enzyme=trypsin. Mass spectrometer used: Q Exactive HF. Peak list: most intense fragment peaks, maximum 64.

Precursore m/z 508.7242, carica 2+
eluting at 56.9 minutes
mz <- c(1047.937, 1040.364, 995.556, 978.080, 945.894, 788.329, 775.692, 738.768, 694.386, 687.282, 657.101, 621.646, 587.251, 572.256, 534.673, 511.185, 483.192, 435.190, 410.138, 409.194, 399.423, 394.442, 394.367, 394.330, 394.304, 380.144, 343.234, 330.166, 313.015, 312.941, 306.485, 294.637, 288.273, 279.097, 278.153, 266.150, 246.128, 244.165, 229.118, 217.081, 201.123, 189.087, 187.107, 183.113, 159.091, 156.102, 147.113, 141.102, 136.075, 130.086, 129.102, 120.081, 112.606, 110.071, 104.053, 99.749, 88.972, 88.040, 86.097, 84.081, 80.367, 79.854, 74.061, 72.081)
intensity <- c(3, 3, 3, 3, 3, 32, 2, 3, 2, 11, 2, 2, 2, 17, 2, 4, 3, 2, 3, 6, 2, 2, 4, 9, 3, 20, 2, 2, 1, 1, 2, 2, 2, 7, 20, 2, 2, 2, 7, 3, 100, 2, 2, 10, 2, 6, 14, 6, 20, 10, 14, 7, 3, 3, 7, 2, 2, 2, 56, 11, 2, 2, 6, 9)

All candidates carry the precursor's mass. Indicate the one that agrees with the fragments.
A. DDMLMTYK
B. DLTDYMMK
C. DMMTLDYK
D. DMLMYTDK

B
Totals of matched b and y ions: 1 for A, 8 for B, 1 for C and 1 for D.

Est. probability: 99%
Explained peaks:
  147.113 y1
  278.153 y2
  409.194 y3
  572.256 y4
  687.282 y5
  788.329 y6
  229.118 b2
  330.166 b3
  129.102 y1-18
  130.086 y1-17
  88.040 a1
  201.123 a2
  189.087 int TD-28
  217.081 int TD
  279.097 int DY
  380.144 int TDY
  410.138 int DYM
  511.185 int TDYM
  74.061 immonium T
  84.081 immonium K-17
  86.097 immonium L/I
  104.053 immonium M
  136.075 immonium Y